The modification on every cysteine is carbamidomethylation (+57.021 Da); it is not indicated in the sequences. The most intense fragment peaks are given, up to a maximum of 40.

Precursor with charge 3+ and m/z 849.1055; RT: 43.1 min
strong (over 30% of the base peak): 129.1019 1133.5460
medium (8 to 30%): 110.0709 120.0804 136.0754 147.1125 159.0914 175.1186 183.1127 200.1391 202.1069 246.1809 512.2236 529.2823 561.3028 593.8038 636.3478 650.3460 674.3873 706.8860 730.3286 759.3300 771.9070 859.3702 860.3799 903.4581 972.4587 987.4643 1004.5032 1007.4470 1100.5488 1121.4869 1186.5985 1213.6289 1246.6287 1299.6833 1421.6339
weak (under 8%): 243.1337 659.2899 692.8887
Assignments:
147.11,y1
246.18,y2
561.30,y4
674.39,y5
903.46,y7
1004.50,y8
1133.55,y9
1246.63,y10
200.14,b2
529.28,b9++
1186.60,b10
593.80,b10++
1299.68,b11
650.35,b11++
706.89,b12++
129.10,y1-H2O
183.11,b2-NH3
243.13,internal EL
512.22,internal PYHN
659.29,internal PYHNF
730.33,internal PYHNFA
110.07,imm(H)
120.08,imm(F)
136.08,imm(Y)
159.09,imm(W)
Candidates: {"AKKPYHNFAELLETNDIWEVK": "99%"}
Mods: none
Calculated mass: 2544.3013 Da
Error: -2.6 ppm
Backbone bonds with an ion: 11 of 20
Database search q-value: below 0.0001
Order not fixed by the main ion series: A1-K2, K3-A9, N15-D16, W18-E19
Likely also present: AKDFSLFTDVDGKNFTYEEYR (3+, m/z 849.07): y1 175.12, y5 759.33, y6 860.38, y7 1007.45, y8 1121.49, y11 1421.63

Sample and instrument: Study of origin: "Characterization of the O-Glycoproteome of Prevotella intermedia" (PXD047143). The biological source of the sample is Prevotella intermedia ATCC 25611 = DSM 20706. Sample conditions: strain: ATCC 25611. Digestion was done with trypsin. What were the spectra measured on? Orbitrap Fusion Lumos.